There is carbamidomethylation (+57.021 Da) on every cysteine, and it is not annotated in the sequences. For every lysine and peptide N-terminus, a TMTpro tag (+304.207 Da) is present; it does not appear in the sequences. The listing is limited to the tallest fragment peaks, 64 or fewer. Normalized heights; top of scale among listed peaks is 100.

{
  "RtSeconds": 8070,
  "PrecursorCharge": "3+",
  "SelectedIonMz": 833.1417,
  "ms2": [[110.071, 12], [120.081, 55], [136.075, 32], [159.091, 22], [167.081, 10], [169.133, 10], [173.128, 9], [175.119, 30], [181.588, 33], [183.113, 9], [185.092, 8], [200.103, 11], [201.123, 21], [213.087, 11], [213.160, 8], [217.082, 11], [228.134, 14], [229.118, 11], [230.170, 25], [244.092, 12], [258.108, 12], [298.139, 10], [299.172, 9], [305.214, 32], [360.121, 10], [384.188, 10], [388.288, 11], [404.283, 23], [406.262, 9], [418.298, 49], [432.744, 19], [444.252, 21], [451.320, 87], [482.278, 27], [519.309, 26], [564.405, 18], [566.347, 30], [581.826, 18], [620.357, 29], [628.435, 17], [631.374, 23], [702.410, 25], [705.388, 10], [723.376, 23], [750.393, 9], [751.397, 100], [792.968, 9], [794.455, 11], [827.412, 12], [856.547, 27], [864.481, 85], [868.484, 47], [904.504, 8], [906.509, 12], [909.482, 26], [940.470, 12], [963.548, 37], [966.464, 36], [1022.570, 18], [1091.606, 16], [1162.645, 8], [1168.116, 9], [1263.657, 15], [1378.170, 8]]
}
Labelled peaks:
* 451.320 = y1
* 566.347 = y2
* 794.455 = y4
* 909.482 = y5
* 1022.570 = y6
* 404.283 = b1
* 519.309 = b2
* 620.357 = b3
* 751.397 = b4
* 864.481 = b5
* 963.548 = b6
* 1091.606 = b7
* 1162.645 = b8
* 299.172 = int(VQA)
* 305.214 = cleaved tag
Potential peptides: {"VDTMIVQAISLLDDLDK": "very high"}
Calculated mass: 2496.4006 Da
Mass error: +1.1 ppm
Explained intensity: 38%
Backbone bonds with an ion: 13 of 16
Protein: Nucleolar protein 58 (Nop58, Q6DFW4)
Location: 158-174
Order not fixed by the main ion series: I9-L11, D14-L15

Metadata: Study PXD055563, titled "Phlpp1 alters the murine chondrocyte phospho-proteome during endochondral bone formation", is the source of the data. The sample was obtained from Mus musculus. Recorded for this sample: material: chondrocytes; extract: total protein (unenriched); fraction: 05. The proteins had been digested by trypsin. Instrument for these spectra: Orbitrap Fusion Lumos.